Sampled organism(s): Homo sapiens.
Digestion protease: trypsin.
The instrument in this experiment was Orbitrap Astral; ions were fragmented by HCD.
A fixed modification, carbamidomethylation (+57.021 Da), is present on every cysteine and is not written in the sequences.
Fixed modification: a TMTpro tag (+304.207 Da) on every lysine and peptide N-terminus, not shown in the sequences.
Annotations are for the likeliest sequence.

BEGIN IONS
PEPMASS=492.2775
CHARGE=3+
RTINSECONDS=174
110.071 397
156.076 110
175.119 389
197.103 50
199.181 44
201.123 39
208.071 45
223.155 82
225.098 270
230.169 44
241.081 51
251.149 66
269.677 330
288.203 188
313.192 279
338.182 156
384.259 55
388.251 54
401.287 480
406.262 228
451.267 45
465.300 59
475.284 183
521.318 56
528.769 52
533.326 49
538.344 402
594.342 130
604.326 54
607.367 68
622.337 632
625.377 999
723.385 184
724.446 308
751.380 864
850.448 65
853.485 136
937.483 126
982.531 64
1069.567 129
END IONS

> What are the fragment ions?
175.119 (y1+); 288.203 (y2+); 401.287 (y3+); 538.344 (y4+); 269.677 (y4++); 625.377 (y5+); 313.192 (y5++); 724.446 (y6+); 853.485 (y7+); 982.531 (y8+); 1069.567 (y9+); 406.262 (b1+); 622.337 (b3+); 751.380 (b4+); 850.448 (b5+); 937.483 (b6+); 384.259 (y3-NH3+); 521.318 (y4-NH3+); 607.367 (y5-H2O+); 475.284 (b2-H2O+); 604.326 (b3-H2O+); 528.769 (b7-H2O++); 465.300 (a2+); 594.342 (a3+); 723.385 (a4+); 197.103 (internal-SH-CO); 223.155 (internal-HI-CO); 225.098 (internal-SH); 251.149 (internal-HI); 338.182 (internal-SHI); 451.267 (internal-SHIL); 110.071 (imm(H))

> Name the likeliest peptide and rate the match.
1. TSEEVSHILR (prob. 99%)

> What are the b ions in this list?
b1, b3, b4, b5 and b6.

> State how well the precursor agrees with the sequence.
Taking 492.2777 as the calculated m/z, the error equals -0.4 ppm.

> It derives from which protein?
D-2-hydroxyglutarate dehydrogenase, mitochondrial (D2HGDH, Q8N465), residues 108 to 117.

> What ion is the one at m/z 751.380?
The ion observed at m/z 751.380 is b4+. It represents the first 4 residues (TSEE), charge 1+.